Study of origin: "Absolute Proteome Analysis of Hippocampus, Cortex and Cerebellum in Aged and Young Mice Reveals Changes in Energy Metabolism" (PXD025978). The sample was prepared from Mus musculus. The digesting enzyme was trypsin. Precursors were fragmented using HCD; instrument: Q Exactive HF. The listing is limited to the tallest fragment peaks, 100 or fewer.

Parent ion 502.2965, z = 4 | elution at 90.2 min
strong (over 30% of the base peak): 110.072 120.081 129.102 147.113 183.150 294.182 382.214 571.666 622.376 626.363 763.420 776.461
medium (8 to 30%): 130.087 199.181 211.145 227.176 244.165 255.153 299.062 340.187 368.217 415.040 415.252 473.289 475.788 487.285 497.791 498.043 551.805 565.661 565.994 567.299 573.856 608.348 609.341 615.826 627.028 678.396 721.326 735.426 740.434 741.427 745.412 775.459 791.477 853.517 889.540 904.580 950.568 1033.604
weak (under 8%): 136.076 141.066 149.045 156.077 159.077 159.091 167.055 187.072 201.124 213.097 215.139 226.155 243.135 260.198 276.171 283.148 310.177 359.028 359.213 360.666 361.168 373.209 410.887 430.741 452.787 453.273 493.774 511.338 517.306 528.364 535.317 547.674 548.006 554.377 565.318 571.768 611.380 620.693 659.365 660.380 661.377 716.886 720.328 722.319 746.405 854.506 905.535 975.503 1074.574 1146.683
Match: RLLAGDHPIELLLRDFK, 99%
PTMs: none; Elemental formula: C92H152N26O24; Precursor mass error: +4.8 ppm; Bond coverage: 11 of 16; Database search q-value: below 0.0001; Species: Mus musculus; Neutral mass: 2005.157 Da; Order taken from the database: R1-G5, R14-D15
Marked peaks:
626.363  b6
110.072  imm H
571.666  b15^3+
294.182  y2
763.420  b7
120.081  imm F
129.102  y1-H2O
183.150  internal PI-CO
147.113  y1
382.214  b7^2+
622.376  y10^2+
199.181  internal LL-CO
551.805  b10^2+
130.087  y1-NH3
1033.604  y8
211.145  internal PI
678.396  y5
415.252  y10^3+
608.348  b11^2+
340.187  internal PIE
498.043  p-NH3^4+
487.285  b9^2+
497.791  p-H2O^4+
227.176  internal LL
791.477  y6
573.856  y9^2+
735.426  a7
745.412  b7-H2O
609.341  b6-NH3
276.171  y2-H2O
746.405  b7-NH3
373.209  b7-H2O^2+
511.338  b5
453.273  internal PIEL
517.306  y8^2+
661.377  y5-NH3
620.693  b16^3+
243.135  internal IE
215.139  internal IE-CO
1146.683  y9
430.741  b8^2+
565.318  y4
452.787  y7^2+
660.380  y5-H2O